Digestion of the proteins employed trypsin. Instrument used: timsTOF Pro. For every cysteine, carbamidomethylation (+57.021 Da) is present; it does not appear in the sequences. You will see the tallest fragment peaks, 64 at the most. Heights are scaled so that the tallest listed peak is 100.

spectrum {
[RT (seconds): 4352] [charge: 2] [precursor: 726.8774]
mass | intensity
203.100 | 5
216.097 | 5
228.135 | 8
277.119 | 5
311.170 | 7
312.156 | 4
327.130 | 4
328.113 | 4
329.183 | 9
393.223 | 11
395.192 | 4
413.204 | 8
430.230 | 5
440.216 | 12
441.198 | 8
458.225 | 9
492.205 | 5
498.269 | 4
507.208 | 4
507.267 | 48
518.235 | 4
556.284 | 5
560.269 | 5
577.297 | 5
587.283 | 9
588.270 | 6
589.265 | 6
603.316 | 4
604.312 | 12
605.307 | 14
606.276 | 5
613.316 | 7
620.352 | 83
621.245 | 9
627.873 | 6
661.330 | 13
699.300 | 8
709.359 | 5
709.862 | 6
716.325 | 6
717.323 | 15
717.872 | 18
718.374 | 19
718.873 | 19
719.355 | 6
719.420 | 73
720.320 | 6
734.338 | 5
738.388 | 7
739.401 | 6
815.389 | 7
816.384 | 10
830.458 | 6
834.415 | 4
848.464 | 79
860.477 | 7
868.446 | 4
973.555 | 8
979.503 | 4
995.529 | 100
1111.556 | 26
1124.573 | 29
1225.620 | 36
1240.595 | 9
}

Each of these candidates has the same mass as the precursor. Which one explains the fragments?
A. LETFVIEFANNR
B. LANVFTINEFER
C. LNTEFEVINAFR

Answer: C (LNTEFEVINAFR).

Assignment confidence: 0.99
Matched peaks:
216.097,int NT
228.135,b2
277.119,int EF
311.170,b3-H2O
312.156,b3-NH3
329.183,b3
393.223,y3
430.230,a4
440.216,b4-H2O
441.198,b4-NH3
458.225,b4
492.205,int NTEF
498.269,y8 2+
507.208,int TEFE
507.267,y4
587.283,b5-H2O
588.270,b5-NH3
604.312,y10-H2O 2+
613.316,y10 2+
620.352,y5
661.330,y11-H2O 2+
716.325,b6-H2O
717.872,parent-H2O 2+
718.374,parent-H2O 2+ 13C
718.873,parent-H2O 2+ 13C2
719.420,y6
734.338,b6
815.389,b7-H2O
816.384,b7-NH3
830.458,y7-H2O
848.464,y7
995.529,y8
1124.573,y9
1225.620,y10